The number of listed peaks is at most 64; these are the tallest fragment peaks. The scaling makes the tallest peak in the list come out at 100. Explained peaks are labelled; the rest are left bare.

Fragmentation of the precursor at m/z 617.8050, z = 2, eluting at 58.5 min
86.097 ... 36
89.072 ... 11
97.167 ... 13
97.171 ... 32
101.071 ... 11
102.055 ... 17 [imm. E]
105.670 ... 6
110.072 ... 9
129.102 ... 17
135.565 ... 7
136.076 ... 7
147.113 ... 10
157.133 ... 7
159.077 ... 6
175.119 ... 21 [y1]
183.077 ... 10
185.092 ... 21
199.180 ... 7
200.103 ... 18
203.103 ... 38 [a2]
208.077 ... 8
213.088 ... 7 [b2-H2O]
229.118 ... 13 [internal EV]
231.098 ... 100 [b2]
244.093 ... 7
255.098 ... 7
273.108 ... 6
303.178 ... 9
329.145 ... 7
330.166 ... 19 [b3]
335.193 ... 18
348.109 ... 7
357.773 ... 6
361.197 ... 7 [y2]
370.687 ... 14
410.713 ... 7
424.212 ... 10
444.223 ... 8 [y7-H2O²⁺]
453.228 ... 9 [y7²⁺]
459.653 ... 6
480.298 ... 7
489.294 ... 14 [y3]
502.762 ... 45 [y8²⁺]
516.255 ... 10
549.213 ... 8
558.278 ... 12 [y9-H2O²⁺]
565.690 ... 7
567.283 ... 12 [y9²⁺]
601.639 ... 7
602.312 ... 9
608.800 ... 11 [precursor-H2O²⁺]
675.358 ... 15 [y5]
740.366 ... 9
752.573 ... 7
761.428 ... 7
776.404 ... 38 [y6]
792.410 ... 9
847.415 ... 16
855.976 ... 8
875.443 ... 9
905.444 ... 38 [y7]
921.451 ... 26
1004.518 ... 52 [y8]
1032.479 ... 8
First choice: TEVETADKWR
Confidence: confident, 99%
Chemical formula: C53H83N15O19 | Theoretical neutral mass: 1233.5990 Da | Precursor mass error: -2.8 ppm | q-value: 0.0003 | Precursor neutral mass: 1233.595 Da

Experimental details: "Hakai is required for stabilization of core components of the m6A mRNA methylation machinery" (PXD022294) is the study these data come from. The specimen is from Drosophila melanogaster. The sample: strain: S2R+; material: cells; genotype: control knockdown (lacZ dsRNA). Cleavage enzyme: trypsin. Fragmentation: HCD; instrument: Q Exactive Plus.